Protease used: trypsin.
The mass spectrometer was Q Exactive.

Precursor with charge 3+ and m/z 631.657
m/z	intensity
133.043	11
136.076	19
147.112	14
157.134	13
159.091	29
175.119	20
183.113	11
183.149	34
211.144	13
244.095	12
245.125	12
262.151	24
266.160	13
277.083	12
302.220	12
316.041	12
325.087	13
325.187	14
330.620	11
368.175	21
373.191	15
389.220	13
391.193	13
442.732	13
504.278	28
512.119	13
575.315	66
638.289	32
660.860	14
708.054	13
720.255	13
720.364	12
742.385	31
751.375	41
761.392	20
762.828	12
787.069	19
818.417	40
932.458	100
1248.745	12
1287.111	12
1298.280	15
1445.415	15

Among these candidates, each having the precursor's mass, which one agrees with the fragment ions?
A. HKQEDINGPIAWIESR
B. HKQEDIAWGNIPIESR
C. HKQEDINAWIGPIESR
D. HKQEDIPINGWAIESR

Chosen: D (HKQEDIPINGWAIESR).

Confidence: 0.99
Annotated peaks:
| m/z | ion |
|---|---|
| 159.091 | immonium W |
| 175.119 | y1 |
| 183.149 | internal IP-28 |
| 211.144 | internal IP |
| 245.125 | y2-17 |
| 262.151 | y2 |
| 266.160 | b2 |
| 325.187 | internal PIN |
| 391.193 | y3 |
| 504.278 | y4 |
| 575.315 | y5 |
| 638.289 | b5 |
| 751.375 | b6 |
| 761.392 | y6 |
| 818.417 | y7 |
| 932.458 | y8 |